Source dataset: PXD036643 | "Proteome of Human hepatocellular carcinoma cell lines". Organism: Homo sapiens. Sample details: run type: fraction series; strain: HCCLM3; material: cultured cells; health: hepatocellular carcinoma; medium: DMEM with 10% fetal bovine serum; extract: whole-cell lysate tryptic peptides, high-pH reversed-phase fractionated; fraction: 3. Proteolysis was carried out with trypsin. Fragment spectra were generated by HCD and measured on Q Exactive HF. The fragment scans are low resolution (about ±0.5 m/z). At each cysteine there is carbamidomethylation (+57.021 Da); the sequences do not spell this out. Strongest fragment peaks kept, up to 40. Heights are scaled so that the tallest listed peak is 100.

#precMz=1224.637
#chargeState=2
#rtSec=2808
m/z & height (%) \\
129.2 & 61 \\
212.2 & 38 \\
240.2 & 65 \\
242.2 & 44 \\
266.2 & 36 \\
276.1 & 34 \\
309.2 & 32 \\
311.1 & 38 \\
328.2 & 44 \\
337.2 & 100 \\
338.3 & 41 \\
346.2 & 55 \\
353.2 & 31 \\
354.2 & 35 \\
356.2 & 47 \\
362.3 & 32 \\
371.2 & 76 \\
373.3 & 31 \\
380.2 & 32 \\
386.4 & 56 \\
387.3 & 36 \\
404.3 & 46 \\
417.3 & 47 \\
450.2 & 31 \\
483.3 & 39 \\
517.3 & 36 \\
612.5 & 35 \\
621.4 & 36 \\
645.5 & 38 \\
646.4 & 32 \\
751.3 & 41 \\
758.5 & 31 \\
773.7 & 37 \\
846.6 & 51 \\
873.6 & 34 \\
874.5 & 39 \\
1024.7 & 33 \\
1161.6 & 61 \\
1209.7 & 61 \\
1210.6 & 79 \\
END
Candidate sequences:
1. KLNQQAEELQEIHEIQLQEK - good, 90%
Mods: none
Monoisotopic mass: 2447.2656 Da
Explained intensity: 24%
Bond coverage: 8 of 19
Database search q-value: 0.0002
From protein: Golgin subfamily A member 4 (GOLGA4, Q13439)
Taxon: Homo sapiens
Order taken from the database: K1-L2, A6-E14, E19-K20
Peak assignments: 276.1 (y2) | 404.3 (y3) | 517.3 (y4) | 645.5 (y5) | 758.5 (y6) | 242.2 (b2) | 356.2 (b3) | 612.5 (b5) | 129.2 (y1-H2O) | 328.2 (a3)